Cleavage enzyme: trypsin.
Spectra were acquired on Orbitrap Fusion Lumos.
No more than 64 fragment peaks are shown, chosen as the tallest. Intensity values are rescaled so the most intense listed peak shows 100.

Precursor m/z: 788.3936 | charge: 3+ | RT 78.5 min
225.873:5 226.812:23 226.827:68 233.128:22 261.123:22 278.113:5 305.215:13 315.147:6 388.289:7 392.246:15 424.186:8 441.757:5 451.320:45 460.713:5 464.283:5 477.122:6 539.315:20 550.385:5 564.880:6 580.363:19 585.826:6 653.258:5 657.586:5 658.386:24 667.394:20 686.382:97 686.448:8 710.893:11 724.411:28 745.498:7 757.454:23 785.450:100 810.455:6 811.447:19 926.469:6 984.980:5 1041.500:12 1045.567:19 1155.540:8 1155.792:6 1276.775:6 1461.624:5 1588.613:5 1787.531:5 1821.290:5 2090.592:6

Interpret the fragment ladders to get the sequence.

From precursor m/z 788.3936 and charge 3+, the neutral mass comes to 2362.159 Da.

y-ion ladder, read starting at the C-terminus, from H2O plus a proton (19.018):
y1 451.320: +432.302 = K(+304.21)
y2 580.363: +129.043 = E
y3 667.394: +87.031 = S
y4 724.411: +57.017 = G
y5 811.447: +87.036 = S
y6 926.469: +115.022 = D
y7 1041.500: +115.031 = D
y8 1155.540: +114.040 = N
What is left from the last y ion to MH+: 1207.63 = residues not identified by this step

b series (read from the N-terminus; start 1.007, a proton):
b1 392.246: +391.239 = S with the terminal +304.21
b2 539.315: +147.069 = F
b3 686.382: +147.067 = F
b4 785.450: +99.068 = V
b6 1045.567: +260.117 = possibly L/I + M(+15.99), or P + Y (order not shown)

Joining the ladders at b 1045.567 and y 1155.540: 163.07 = Y

Reading, N- to C-terminus: [+304.2071]-SFFV(260.117 Da)YNDDSGSEK[+304.2071] (unresolved stretches are given as masses).

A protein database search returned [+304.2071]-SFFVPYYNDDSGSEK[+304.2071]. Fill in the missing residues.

- PY: calculated 260.116, observed 260.117
Peptide mass: 2362.161 Da (calculated).

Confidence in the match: firm, 99%
Identified fragments:
m/z 233.128: internal PY-CO
m/z 261.123: internal PY
m/z 278.113: internal YN
m/z 305.215: tag ion
m/z 392.246: b1
m/z 424.186: internal PYY
m/z 451.320: y1
m/z 539.315: b2
m/z 580.363: y2
m/z 653.258: internal PYYND
m/z 658.386: a3
m/z 667.394: y3
m/z 686.382: b3
m/z 724.411: y4
m/z 757.454: a4
m/z 785.450: b4
m/z 811.447: y5
m/z 926.469: y6
m/z 1041.500: y7
m/z 1045.567: b6
m/z 1155.540: y8